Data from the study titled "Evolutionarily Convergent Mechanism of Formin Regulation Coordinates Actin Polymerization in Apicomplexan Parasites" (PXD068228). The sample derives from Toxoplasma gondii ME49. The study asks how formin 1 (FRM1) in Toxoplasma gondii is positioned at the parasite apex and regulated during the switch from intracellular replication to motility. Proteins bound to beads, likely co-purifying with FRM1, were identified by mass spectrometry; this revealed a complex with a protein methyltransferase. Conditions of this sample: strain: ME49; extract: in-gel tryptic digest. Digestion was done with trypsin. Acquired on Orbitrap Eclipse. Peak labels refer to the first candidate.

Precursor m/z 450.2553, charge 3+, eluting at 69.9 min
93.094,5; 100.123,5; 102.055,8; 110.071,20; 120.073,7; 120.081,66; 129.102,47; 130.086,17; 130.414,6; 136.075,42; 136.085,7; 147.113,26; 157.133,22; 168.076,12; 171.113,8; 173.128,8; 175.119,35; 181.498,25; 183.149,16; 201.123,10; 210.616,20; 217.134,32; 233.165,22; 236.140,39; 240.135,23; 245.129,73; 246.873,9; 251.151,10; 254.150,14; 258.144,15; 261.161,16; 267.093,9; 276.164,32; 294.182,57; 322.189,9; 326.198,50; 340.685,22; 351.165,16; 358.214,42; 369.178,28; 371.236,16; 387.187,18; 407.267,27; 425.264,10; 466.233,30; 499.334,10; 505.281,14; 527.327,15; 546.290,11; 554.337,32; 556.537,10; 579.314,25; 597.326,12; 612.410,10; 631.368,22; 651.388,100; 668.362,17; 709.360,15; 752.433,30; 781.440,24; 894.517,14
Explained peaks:
147.113  y1+
294.182  y2+
407.267  y3+
554.337  y4+
651.388  y5+
326.198  y5++
752.433  y6+
258.144  b2+
387.187  b3+
597.326  b5+
129.102  y1-H2O+
130.086  y1-NH3+
240.135  b2-H2O+
369.178  b3-H2O+
466.233  b4-H2O+
579.314  b5-H2O+
340.685  b6-H2O++
102.055  a1+
217.134  internal PF-CO
233.165  internal FI-CO
245.129  internal PF
261.161  internal FI
358.214  internal PFI
505.281  internal PFIF
120.081  imm F
Candidates, best first:
#1 EKEPITPFIFK - 0.99
Mods: none | Molecular formula: C66H101N13O17 | Calculated mass: 1347.7438 Da | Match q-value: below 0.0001 | From protein: ATPase, putative (TGME49_255350, S8F6L0) | Species: Toxoplasma gondii | Observed mass: 1347.744 Da